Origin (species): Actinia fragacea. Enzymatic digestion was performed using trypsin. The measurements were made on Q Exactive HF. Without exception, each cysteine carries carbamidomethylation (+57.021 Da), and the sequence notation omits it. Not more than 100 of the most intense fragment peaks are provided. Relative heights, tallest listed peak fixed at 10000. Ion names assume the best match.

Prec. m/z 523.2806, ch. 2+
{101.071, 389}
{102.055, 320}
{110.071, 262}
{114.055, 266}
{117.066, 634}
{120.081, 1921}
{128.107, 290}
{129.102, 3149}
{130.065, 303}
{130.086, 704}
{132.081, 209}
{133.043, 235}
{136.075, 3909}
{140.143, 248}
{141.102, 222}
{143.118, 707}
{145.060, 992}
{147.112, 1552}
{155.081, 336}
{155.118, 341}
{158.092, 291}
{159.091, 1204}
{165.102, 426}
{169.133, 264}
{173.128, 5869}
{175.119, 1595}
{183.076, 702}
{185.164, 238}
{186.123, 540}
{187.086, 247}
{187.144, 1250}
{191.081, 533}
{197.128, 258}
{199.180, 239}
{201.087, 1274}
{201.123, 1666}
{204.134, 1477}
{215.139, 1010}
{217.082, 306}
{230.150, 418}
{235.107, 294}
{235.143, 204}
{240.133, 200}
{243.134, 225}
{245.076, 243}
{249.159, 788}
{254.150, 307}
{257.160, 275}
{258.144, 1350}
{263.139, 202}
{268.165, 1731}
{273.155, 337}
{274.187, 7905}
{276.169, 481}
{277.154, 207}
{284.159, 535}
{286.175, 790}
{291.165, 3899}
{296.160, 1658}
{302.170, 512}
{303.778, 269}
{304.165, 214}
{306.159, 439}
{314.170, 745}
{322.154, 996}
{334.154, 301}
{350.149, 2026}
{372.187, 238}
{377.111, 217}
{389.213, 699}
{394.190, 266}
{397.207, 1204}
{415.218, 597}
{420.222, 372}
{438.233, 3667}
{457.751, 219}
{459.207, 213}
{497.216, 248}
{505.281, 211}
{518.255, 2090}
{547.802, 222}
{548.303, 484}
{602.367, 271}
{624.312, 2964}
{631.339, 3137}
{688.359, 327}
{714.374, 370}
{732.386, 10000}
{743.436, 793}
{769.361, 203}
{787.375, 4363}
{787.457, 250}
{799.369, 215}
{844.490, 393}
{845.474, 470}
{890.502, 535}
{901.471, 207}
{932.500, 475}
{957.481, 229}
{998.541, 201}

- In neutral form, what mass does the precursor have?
  1044.547 Da, i.e. (m/z − 1.00728) × 2.

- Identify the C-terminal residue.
  Arginine (R)

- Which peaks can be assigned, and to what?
  175.12 → y1
274.19 → y2
389.21 → y3
518.26 → y4
631.34 → y5
732.39 → y6
845.47 → y7
932.50 → y8
114.06 → b1
201.09 → b2
314.17 → b3
415.22 → b4
158.09 → y1-17
257.16 → y2-17
372.19 → y3-17
714.37 → y6-18
457.75 → y8-18^2+
183.08 → b2-18
296.16 → b3-18
397.21 → b4-18
286.18 → a3
284.16 → SIT-18 internal
302.17 → SIT internal
459.21 → TIED internal
102.06 → immonium E

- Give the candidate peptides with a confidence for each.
  [Acetyl]-ASITIEDVR
Chance of being right: 99%

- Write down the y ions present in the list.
  y1, y2, y3, y4, y5, y6, y7 and y8.

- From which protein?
  Uncharacterized protein LOC116302179 (LOC116302179, A0A6P8IKE6, Actinia tenebrosa), residues 2 to 10.

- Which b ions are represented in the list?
  b1, b2, b3 and b4.

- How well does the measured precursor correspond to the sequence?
  We calculate m/z 523.2798, so the error is +1.4 ppm.